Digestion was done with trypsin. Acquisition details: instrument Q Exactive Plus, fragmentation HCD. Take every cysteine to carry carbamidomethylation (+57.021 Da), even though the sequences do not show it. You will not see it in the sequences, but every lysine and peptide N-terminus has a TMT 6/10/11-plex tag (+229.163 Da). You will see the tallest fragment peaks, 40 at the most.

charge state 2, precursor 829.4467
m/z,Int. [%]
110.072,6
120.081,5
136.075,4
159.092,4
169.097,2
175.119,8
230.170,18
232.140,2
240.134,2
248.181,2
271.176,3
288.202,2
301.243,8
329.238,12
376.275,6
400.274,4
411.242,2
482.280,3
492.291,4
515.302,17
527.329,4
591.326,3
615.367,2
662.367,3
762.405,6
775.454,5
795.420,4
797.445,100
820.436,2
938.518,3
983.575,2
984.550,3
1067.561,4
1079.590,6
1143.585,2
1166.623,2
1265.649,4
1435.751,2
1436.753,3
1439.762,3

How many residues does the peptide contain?
A total of 12 residues.

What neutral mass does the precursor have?
1656.879 Da. Working: subtract the proton mass 1.00728 from the m/z, then multiply by 2.

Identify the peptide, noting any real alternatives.
VADFLYEVGM[Oxidation]LR (confident, 99%)

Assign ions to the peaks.
120.081: immonium F; 136.075: immonium Y; 175.119: y1; 230.170: whole tag; 271.176: y2-NH3; 288.202: y2; 301.243: a1; 329.238: b1; 400.274: b2; 515.302: b3; 527.329: y5-CH4SO; 591.326: y5; 662.367: b4; 775.454: b5; 797.445: precursor-CH4SO++; 820.436: precursor-H2O++; 938.518: b6; 1067.561: b7; 1079.590: y9-CH4SO; 1143.585: y9; 1166.623: b8; 1265.649: y11-CH4SO

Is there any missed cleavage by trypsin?
Missed sites: 0.

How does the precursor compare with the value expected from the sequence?
Since the calculated m/z is 829.4447, the error works out to +2.4 ppm.